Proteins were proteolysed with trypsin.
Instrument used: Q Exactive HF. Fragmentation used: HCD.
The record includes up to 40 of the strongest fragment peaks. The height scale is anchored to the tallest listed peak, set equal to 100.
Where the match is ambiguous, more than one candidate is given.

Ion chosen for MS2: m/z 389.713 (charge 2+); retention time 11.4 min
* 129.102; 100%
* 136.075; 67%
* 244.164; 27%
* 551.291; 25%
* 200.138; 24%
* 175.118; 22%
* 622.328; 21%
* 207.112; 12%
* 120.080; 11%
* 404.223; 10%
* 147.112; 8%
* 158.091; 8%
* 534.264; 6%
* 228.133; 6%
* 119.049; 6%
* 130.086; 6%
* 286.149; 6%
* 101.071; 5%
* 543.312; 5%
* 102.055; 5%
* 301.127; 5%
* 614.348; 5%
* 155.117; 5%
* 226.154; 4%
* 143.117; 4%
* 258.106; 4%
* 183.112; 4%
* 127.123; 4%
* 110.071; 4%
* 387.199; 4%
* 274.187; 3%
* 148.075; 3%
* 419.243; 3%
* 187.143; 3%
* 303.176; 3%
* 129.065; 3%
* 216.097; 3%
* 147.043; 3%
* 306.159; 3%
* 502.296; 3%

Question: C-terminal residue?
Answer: The residue is arginine (R).

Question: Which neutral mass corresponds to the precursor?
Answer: Applying (m/z − 1.00728) × 2 yields 777.411 Da.

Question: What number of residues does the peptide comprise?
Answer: Length: 7 residues.

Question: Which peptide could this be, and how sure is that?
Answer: [Carbamidomethyl]-VAFTGAR, strong

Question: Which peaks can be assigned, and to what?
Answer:
- a1, 129.10
- y5, 551.29
- a2, 200.14
- y1, 175.12
- y6, 622.33
- F immonium, 120.08
- y4, 404.22
- y1-17, 158.09
- y5-17, 534.26
- b2, 228.13
- y3-17, 286.15
- int(GA-28), 101.07
- y4-17, 387.20
- y3, 303.18
- int(GA), 129.07